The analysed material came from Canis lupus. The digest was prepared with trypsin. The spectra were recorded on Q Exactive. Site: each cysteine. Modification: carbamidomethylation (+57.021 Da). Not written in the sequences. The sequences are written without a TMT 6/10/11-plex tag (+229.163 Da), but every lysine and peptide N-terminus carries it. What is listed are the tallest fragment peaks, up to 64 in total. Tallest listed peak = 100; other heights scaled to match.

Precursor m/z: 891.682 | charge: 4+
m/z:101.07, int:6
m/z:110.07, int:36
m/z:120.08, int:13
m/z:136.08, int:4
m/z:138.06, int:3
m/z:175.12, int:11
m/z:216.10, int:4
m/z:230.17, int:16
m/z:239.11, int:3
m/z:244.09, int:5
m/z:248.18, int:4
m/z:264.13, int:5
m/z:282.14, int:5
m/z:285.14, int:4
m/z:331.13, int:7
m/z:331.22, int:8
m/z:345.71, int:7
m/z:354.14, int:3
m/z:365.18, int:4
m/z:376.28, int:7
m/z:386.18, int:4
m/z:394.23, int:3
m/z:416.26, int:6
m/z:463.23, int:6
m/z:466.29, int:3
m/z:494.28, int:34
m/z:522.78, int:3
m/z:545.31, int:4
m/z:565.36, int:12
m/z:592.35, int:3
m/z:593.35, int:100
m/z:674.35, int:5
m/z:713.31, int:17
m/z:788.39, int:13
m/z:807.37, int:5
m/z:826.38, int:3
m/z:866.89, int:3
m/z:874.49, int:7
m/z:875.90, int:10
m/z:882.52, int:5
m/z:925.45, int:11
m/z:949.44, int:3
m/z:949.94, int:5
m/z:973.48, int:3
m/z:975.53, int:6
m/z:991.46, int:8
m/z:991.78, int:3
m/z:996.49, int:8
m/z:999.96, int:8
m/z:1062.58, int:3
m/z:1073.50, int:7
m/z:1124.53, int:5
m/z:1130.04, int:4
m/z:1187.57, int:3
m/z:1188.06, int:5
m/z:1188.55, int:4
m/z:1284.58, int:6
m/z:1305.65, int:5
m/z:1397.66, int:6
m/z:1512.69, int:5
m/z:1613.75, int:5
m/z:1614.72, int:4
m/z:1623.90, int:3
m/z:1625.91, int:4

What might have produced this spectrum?
TYVPPSTSQDLFTFHTDLCQAHNEELQR
Probability correct: 0.99
Lower-ranked matches: none in contention

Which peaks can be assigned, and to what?
593.35: b3, 110.07: imm H, 494.28: b2, 230.17: whole tag, 788.39: y6, 120.08: imm F, 565.36: a3, 175.12: y1, 925.45: y7, 875.90: y14^2, 996.49: y8, 331.22: b1, 999.96: y16^2, 991.46: y16-NH3^2, 1073.50: y17^2, 874.49: b6, 331.13: internal SQD, 101.07: imm Q, 975.53: b7, 416.26: y3, 1284.58: y10, 1397.66: y11, 463.23: y7^2, 1613.75: y13, 1124.53: y9, 264.13: internal PPS-H2O, 282.14: internal PPS, 1512.69: y12, 807.37: y13^2, 244.09: internal QD, 674.35: y5, 1305.65: b10, 949.94: y15^2+i, 136.08: imm Y, 545.31: y4, 285.14: internal FH, 216.10: internal SQ, 386.18: y6-NH3^2, 1130.04: y18^2, 466.29: a2, 949.44: y15^2, 866.89: y14-H2O^2, 239.11: internal HT, 354.14: internal HTD, 1062.58: b8

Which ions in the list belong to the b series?
b1, b2, b3, b6, b7, b8 and b10.

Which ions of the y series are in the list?
y1, y3, y4, y5, y6, y7, y8, y9, y10, y11, y12, y13, y14, y15, y16, y17 and y18.